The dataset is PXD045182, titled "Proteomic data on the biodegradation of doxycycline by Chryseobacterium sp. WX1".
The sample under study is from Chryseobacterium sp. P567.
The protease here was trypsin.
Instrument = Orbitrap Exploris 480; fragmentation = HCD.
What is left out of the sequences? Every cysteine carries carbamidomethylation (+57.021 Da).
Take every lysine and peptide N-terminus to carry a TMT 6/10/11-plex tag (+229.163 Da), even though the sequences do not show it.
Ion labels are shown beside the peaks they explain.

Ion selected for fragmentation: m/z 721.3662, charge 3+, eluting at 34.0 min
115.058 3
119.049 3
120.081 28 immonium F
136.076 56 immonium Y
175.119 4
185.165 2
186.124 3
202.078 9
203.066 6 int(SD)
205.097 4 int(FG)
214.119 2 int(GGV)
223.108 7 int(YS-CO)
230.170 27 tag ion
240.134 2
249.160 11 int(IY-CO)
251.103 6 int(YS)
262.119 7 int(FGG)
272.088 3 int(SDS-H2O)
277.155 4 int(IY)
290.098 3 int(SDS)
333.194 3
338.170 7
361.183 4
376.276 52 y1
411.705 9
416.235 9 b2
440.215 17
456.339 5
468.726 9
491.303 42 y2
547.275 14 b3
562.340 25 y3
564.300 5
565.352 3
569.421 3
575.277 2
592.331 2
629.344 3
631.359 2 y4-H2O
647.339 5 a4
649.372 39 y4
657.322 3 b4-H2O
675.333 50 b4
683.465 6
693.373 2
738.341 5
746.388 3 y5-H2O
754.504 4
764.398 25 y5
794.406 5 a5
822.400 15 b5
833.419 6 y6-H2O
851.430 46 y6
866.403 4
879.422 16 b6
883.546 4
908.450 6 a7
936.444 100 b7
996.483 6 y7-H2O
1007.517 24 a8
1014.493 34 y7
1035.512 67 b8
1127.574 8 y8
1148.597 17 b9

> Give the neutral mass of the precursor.
2161.077 Da, from (m/z − 1.00728) × 3.

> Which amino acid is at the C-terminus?
Lysine, symbol K.

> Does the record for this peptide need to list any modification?
Modifications to report: none.

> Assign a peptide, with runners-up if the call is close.
GEMQFGGVIYSDSADK
Confidence: very high
Lower-ranked matches: none in contention

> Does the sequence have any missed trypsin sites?
Missed sites: 0.

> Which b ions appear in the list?
b2, b3, b4, b5, b6, b7, b8 and b9.